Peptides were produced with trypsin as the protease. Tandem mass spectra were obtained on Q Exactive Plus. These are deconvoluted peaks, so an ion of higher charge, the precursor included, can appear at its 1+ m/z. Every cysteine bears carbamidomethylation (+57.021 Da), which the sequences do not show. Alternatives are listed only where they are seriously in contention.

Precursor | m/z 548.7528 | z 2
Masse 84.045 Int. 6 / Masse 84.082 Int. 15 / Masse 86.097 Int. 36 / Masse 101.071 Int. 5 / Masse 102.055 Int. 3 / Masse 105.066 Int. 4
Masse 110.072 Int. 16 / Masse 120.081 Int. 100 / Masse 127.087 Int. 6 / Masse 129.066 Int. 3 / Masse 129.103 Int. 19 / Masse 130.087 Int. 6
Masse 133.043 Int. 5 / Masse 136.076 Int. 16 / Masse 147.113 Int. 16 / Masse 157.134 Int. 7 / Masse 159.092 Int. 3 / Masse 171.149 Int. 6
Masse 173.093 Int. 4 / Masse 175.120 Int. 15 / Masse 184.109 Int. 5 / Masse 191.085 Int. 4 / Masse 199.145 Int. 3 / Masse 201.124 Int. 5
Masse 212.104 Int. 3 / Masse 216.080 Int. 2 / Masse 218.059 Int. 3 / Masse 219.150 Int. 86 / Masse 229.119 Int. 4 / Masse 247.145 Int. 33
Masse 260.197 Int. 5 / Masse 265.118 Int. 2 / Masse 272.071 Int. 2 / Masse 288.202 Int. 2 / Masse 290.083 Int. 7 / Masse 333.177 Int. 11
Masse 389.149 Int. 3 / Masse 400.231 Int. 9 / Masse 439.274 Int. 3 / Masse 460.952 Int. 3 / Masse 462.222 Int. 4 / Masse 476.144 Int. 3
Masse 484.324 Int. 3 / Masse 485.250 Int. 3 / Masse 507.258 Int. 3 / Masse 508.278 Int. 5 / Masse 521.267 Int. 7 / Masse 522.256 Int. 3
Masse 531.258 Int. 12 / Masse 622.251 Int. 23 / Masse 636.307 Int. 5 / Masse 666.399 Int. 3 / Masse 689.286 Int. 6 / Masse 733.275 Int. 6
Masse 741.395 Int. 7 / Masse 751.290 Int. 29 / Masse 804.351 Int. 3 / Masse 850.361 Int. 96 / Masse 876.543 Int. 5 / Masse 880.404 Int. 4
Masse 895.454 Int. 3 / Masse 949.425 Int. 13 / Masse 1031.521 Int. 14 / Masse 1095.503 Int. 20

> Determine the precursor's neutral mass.
Evaluating 2 × (m/z − 1.00728) gives 1095.491 Da.

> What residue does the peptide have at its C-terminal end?
The residue is lysine (K).

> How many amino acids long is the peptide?
Residues: 9.

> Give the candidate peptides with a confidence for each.
FVVECEGEK - firm

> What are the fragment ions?
84.045 [Imm-E-H2O], 84.082 [Imm-K-NH3], 102.055 [Imm-E], 120.081 [Imm-F], 129.103 [y1-H2O], 130.087 [y1-NH3], 133.043 [Imm-C(cam)], 147.113 [y1], 171.149 [VV-CO internal], 199.145 [VV internal], 201.124 [VE-CO internal], 219.150 [a2], 229.119 [VE internal], 247.145 [b2], 272.071 [EC-H2O internal], 290.083 [EC internal], 333.177 [y3], 389.149 [VEC internal], 462.222 [y4], 476.144 [ECEG internal], 622.251 [y5], 751.290 [y6], 850.361 [y7], 949.425 [y8]

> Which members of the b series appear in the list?
b2.